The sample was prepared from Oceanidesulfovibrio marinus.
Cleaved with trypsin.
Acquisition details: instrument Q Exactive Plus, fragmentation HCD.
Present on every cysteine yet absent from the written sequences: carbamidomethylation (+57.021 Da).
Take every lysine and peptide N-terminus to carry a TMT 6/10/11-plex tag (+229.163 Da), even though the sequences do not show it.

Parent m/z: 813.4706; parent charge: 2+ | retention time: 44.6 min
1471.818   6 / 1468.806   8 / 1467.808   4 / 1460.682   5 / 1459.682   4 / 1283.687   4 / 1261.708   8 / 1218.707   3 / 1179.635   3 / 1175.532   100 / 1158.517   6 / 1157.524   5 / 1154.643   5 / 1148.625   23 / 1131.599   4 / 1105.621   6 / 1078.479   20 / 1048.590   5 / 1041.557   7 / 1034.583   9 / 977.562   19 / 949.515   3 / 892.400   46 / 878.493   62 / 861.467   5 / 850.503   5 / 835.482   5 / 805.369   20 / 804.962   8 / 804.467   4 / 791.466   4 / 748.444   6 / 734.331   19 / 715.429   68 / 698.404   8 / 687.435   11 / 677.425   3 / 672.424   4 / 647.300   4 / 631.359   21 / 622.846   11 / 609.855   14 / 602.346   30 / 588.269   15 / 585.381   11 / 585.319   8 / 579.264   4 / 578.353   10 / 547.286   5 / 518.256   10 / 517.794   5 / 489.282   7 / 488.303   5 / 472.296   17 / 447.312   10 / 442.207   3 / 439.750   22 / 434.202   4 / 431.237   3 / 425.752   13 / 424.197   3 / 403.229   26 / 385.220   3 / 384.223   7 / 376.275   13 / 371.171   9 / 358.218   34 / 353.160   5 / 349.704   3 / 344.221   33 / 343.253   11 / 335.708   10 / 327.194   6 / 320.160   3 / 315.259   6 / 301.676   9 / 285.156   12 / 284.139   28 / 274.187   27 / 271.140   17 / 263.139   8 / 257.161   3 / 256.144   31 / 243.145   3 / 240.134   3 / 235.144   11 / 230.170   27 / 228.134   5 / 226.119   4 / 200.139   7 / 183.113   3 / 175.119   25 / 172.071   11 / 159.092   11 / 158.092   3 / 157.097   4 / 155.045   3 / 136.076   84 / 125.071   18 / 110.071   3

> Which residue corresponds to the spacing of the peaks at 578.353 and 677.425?
The difference is 99.072, which corresponds to valine (V), residue mass 99.068.

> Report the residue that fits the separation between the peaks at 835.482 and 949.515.
Here the gap is 114.033, a match for asparagine (N) with its residue mass of 114.043.

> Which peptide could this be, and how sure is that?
{"LELYSNVMAK": "very strong, 99%"}

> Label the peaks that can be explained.
376.275: y1
447.312: y2
578.353: y3
677.425: y4
791.466: y5
878.493: y6
439.750: y6++
1041.557: y7
1154.643: y8
1283.687: y9
343.253: b1
472.296: b2
585.381: b3
748.444: b4
835.482: b5
949.515: b6
1048.590: b7
1179.635: b8
861.467: y6-NH3
431.237: y6-NH3++
315.259: a1
804.467: p-H2O++
804.962: p-NH3++
136.076: immonium Y
230.170: intact tag

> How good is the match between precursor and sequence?
With a calculated m/z of 813.4705, the error comes to +0.1 ppm.